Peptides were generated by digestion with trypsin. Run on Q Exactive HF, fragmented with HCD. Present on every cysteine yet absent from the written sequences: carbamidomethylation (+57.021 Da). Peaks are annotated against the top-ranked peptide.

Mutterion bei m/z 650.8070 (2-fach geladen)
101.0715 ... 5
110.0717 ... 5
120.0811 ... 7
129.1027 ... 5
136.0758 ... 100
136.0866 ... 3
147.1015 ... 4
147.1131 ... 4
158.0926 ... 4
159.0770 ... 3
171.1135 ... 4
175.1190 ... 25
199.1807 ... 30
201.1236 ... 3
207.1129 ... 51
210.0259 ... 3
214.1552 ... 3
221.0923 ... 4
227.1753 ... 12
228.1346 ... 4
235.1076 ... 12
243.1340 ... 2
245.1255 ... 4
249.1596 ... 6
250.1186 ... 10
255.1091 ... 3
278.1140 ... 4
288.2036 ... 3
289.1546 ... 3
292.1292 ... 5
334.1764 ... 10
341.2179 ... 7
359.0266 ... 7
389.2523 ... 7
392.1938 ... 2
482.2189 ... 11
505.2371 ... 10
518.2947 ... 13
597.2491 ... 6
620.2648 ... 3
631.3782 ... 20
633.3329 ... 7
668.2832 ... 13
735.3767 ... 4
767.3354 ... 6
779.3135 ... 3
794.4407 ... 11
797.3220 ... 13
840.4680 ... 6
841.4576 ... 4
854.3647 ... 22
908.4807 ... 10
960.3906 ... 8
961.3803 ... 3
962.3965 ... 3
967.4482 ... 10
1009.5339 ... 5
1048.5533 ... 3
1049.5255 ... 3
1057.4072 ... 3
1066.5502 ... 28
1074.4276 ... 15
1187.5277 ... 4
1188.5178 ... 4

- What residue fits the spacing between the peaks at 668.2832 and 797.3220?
  It works out to 129.0388, which fits glutamate (E) (residue mass 129.0426).

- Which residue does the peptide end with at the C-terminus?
  Arginine (R).

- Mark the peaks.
  y(1) +R 175.1190, y(3) +FC 482.2189, y(4) +D 597.2491, y(5) +A 668.2832, y(6) +E 797.3220, y(7) +Y 960.3906, y(8) +N 1074.4276, y(9) +L 1187.5277, b(2) +LL 227.1753, b(3) +N 341.2179, b(5) +YE 633.3329, y(1)-NH3 158.0926, y(6)-H2O 779.3135, y(8)-NH3 1057.4072, a(2) 199.1807, internal LN 228.1346, internal NY-CO 250.1186, internal NY 278.1140, immonium F 120.0811, immonium Y 136.0758

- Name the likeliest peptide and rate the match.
  LLNYEADFCR
Chance of being right: 99%

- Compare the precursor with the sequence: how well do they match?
  A theoretical m/z of 650.8032 puts the error at +5.9 ppm.